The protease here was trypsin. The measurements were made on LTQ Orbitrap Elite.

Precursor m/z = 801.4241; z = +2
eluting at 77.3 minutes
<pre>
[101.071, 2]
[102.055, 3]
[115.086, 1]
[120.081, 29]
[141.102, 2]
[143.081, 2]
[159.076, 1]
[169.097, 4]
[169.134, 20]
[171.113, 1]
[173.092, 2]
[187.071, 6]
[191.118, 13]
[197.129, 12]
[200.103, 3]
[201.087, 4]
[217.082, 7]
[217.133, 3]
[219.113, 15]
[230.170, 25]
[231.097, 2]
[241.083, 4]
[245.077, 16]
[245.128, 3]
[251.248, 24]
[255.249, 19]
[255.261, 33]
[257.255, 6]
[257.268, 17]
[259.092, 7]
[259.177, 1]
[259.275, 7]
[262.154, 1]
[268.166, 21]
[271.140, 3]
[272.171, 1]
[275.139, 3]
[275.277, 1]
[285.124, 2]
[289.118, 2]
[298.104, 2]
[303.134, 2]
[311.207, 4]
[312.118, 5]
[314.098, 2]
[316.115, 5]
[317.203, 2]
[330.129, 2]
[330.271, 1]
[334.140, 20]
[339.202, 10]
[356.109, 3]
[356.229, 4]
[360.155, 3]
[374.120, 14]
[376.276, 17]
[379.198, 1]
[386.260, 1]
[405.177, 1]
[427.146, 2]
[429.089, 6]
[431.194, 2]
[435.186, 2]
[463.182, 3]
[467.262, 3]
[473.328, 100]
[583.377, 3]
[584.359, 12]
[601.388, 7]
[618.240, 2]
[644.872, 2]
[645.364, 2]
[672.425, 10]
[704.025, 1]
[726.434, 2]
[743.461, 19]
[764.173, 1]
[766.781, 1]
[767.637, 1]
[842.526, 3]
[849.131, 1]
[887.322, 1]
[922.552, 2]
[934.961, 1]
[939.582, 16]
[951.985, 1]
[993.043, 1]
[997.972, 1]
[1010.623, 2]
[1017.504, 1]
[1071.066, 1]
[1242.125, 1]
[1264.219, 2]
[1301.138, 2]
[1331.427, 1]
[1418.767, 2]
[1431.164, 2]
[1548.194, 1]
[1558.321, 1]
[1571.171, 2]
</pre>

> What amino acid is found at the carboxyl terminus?
K, lysine.

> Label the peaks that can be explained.
376.276  y1
473.328  y2
601.388  y3
672.425  y4
743.461  y5
842.526  y6
939.582  y7
1010.623  y8
219.113  b2
334.140  b3
463.182  b4
583.377  y3-H2O
584.359  y3-NH3
726.434  y5-NH3
922.552  y7-NH3
191.118  a2
435.186  a4
115.086  internal-AA-CO
141.102  internal-AP-CO
143.081  internal-AA
159.076  internal-AD-CO
169.097  internal-AP
169.134  internal-PV-CO
171.113  internal-VA
173.092  internal-EA-CO
187.071  internal-AD
197.129  internal-PV
200.103  internal-AQ
201.087  internal-EA
217.082  internal-DE-CO
231.097  internal-EE-CO
241.083  internal-EE-H2O
245.077  internal-DE
259.092  internal-EE
268.166  internal-APV
271.140  internal-AAQ
298.104  internal-ADE-H2O
312.118  internal-EEA-H2O
316.115  internal-ADE
330.129  internal-EEA
339.202  internal-APVA
356.109  internal-DEE-H2O
374.120  internal-DEE
467.262  internal-PVAAQ
101.071  imm. Q
102.055  imm. E
120.081  imm. F
230.170  whole tag

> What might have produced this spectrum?
FADEEAPVAAQPK(tmt)
Confidence: 99%

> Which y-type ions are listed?
y1, y2, y3, y4, y5, y6, y7 and y8.

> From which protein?
Dolichyl-diphosphooligosaccharide--protein glycosyltransferase subunit 2 (A0A3Q2C847), residues 507 to 519 (shared; other genes: 1).